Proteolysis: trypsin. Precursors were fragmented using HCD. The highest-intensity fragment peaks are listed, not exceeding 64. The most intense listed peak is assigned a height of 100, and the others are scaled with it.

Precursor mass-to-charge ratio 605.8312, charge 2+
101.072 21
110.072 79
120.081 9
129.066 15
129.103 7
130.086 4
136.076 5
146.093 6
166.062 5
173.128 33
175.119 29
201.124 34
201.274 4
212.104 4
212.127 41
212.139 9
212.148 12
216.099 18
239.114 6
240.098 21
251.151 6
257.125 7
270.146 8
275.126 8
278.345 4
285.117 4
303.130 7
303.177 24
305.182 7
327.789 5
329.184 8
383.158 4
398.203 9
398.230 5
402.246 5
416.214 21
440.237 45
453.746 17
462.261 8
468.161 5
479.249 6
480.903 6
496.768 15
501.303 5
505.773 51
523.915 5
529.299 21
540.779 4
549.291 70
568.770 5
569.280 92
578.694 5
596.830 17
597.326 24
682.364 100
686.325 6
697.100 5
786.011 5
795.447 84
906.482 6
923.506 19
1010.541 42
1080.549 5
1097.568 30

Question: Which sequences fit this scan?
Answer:
* ISSQLIEHQR, confident

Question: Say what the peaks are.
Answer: [(101.072, "immonium Q"), (110.072, "immonium H"), (173.128, "a(2)"), (175.119, "y(1)"), (201.124, "b(2)"), (216.099, "int(SQ)"), (270.146, "b(3)-H2O"), (285.117, "int(SSQ-H2O)"), (303.130, "int(SSQ)"), (303.177, "y(2)"), (329.184, "int(SQL)"), (398.203, "b(4)-H2O"), (398.230, "y(6)^2"), (416.214, "b(4)"), (440.237, "y(3)"), (453.746, "y(7)-NH3^2"), (462.261, "y(7)^2"), (496.768, "y(8)-H2O^2"), (501.303, "a(5)"), (505.773, "y(8)^2"), (529.299, "b(5)"), (540.779, "y(9)-NH3^2"), (549.291, "y(9)^2"), (569.280, "y(4)"), (596.830, "p-H2O^2"), (597.326, "p-H2O^2+i"), (682.364, "y(5)"), (795.447, "y(6)"), (906.482, "y(7)-NH3"), (923.506, "y(7)"), (1010.541, "y(8)"), (1080.549, "y(9)-NH3"), (1097.568, "y(9)")]